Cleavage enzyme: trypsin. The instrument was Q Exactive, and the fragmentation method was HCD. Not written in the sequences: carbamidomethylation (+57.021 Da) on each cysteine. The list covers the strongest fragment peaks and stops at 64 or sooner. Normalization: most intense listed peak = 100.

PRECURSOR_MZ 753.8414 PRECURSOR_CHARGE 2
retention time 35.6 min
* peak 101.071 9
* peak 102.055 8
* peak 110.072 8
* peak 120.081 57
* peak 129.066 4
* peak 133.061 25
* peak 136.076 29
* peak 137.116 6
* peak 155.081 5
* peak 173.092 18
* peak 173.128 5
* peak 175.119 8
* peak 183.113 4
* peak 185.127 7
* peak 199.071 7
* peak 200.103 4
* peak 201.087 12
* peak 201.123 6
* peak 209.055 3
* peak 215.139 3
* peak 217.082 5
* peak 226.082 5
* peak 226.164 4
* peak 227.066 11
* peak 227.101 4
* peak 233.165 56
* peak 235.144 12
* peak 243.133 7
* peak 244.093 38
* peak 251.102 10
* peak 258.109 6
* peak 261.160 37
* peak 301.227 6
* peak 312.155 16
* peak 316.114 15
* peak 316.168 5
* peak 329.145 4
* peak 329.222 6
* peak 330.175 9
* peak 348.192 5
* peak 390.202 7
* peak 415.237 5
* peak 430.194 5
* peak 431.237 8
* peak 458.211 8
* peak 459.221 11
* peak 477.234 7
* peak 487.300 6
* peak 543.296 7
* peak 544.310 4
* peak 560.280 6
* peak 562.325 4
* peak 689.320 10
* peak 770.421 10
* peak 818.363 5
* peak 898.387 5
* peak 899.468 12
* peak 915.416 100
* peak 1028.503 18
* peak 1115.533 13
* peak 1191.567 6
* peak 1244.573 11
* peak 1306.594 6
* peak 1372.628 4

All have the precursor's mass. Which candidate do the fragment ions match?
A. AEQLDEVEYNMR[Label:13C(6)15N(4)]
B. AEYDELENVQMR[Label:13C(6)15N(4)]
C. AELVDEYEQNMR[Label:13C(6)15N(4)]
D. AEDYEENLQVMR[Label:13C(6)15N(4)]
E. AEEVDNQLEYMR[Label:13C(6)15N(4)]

Answer D: AEDYEENLQVMR[Label:13C(6)15N(4)].

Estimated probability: 99%
Labelled peaks: 101.071 immonium Q, 102.055 immonium E, 136.076 immonium Y, 173.092 a2, 185.127 y1, 201.087 b2, 316.114 b3, 316.168 y2, 415.237 y3, 543.296 y4, 770.421 y6, 899.468 y7, 1028.503 y8, 1191.567 y9, 1306.594 y10